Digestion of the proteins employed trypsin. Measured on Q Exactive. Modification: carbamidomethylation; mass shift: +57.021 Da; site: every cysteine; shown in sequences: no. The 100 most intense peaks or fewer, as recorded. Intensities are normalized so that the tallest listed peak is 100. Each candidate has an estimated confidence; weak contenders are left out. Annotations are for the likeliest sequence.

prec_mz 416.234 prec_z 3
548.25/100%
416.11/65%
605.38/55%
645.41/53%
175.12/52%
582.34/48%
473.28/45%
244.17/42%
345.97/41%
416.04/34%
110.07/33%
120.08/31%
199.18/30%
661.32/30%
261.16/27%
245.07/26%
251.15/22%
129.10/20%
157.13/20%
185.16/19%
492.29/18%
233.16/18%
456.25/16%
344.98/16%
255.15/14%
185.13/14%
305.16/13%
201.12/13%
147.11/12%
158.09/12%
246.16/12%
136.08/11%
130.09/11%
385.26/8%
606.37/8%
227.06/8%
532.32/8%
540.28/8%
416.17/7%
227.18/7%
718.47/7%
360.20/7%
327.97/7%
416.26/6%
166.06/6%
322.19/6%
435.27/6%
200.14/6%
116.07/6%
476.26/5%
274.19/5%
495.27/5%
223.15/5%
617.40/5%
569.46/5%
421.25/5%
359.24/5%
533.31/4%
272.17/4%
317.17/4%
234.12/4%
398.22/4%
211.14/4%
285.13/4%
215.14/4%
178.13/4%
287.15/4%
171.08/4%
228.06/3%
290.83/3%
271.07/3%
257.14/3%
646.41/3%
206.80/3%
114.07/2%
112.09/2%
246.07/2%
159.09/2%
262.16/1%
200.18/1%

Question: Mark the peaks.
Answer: 175.12 = y1 +R, 246.16 = y2 +A, 359.24 = y3 +I, 473.28 = y4 +N, 548.25 = b4, 158.09 = y1-NH3, 456.25 = y4-NH3, 287.15 = b2-NH3, 112.09 = imm. R-NH3, 120.08 = imm. F

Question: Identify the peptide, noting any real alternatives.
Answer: FREDLLNIAR, probability 0.99

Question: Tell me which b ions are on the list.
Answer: b4.